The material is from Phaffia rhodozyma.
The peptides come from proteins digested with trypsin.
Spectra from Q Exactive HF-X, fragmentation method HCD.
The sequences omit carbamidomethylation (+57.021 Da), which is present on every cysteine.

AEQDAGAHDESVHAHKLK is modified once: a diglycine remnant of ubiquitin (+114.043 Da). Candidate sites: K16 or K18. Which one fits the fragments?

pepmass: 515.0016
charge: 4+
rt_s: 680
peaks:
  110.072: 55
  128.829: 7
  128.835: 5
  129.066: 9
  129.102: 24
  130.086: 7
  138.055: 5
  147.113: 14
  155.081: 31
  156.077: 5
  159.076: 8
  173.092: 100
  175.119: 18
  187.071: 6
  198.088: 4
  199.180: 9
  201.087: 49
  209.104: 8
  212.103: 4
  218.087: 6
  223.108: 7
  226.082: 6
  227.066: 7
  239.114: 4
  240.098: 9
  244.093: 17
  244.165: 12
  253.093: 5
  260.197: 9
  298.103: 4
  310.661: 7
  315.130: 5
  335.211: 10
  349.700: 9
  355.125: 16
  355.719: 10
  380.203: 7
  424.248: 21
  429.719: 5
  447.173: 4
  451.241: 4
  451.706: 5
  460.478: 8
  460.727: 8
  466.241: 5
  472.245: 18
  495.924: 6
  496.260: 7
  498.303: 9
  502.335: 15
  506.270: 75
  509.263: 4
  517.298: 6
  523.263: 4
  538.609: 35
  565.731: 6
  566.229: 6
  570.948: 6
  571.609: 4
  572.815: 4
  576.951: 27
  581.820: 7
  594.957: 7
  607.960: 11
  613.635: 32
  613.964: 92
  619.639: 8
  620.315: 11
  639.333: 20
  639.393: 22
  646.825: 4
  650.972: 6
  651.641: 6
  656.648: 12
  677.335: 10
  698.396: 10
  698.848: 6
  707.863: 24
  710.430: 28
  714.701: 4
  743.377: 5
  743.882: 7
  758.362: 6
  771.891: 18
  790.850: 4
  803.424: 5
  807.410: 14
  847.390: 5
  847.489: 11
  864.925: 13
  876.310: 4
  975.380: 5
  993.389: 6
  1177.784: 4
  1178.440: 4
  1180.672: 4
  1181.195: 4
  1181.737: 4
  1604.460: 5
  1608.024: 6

y1 at 147.113 and y2 at 260.197 will fit K16 but will not fit K18. The modification resides on K16; written in full, AEQDAGAHDESVHAHK[GG]LK.

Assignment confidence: confident, 99%
Peak assignments:
- 173.092: a2
- 110.072: H immonium
- 201.087: b2
- 538.609: y14^3
- 710.430: y5
- 576.951: y15^3
- 707.863: y11^2
- 129.102: y1-H2O
- 639.393: y4
- 424.248: y6^2
- 639.333: y10^2
- 472.245: y11^3
- 771.891: y13^2
- 244.093: internal QD
- 502.335: y3
- 147.113: y1
- 807.410: y14^2
- 864.925: y15^2
- 847.489: y6
- 355.719: y5^2
- 129.066: internal AG
- 260.197: y2
- 209.104: internal AH
- 619.639: y16^3
- 159.076: internal DA-CO
- 581.820: y9^2
- 130.086: y1-NH3
- 380.203: internal HK[GG]
- 496.260: y12^3 M+1
- 743.882: y12^2 M+1
- 495.924: y12^3
- 517.298: y8^2
- 187.071: internal DA
- 743.377: y12^2
- 253.093: internal HD
- 315.130: internal QDA
- 451.241: internal AHK[GG]
- 572.815: y9-H2O^2